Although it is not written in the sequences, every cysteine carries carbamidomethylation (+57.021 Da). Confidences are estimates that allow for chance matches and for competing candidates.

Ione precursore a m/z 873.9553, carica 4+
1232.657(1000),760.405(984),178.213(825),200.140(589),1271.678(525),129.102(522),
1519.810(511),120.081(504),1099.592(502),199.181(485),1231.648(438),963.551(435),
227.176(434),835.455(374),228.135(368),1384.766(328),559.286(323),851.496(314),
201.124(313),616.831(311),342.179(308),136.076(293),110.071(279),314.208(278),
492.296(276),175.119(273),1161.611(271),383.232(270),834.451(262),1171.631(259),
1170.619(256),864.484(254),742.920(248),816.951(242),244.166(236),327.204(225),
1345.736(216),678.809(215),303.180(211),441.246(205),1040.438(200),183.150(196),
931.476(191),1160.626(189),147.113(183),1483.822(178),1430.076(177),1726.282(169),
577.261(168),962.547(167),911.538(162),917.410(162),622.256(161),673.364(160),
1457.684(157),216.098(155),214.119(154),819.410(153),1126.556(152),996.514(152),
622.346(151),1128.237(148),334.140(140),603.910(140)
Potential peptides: no reliable match

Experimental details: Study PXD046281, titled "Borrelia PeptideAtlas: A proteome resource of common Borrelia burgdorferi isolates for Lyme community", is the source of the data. Sample species: Borreliella burgdorferi. Sample conditions: run type: fraction series; strain: B31-5A4; extract: total proteome, high pH reversed-phase fractionation; fraction: fraction 13.